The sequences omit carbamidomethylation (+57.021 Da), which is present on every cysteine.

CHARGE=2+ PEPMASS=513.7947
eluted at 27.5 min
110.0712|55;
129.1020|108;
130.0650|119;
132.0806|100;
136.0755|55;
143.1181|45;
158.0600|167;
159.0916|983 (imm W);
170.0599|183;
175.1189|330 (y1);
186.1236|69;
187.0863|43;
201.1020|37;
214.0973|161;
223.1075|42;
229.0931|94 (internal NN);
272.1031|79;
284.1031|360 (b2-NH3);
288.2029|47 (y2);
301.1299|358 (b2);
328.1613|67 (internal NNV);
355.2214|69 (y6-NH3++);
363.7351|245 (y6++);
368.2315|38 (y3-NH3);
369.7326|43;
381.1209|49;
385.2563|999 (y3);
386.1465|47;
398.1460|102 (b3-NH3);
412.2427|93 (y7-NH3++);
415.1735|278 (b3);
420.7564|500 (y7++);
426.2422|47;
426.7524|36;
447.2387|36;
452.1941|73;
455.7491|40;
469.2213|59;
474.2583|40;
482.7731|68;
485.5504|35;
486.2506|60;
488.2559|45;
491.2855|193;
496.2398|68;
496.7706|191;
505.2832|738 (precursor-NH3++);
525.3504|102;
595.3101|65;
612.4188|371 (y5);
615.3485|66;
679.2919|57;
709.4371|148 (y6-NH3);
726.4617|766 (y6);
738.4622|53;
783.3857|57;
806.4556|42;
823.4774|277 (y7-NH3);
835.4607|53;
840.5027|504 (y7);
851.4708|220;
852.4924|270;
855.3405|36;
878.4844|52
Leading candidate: WNNVKPIR
Probability correct: 99%
Monoisotopic mass: 1025.5770 Da; Share of listed intensity explained: 68%; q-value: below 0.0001; From protein: Integrin alpha-6 (ITGA6, P23229); Species: Homo sapiens; Observed mass: 1025.575 Da; Order not fixed by the main ion series: V4-K5

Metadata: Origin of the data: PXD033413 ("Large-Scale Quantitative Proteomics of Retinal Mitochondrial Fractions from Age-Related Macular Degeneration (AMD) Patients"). The material is from Homo sapiens. Recorded for this sample: material: retinal pigment epithelium, organelle-enriched fraction; clinical group: no AMD (Minnesota Grading System stage 1). Cleaved with trypsin. The data come from Orbitrap Fusion Lumos.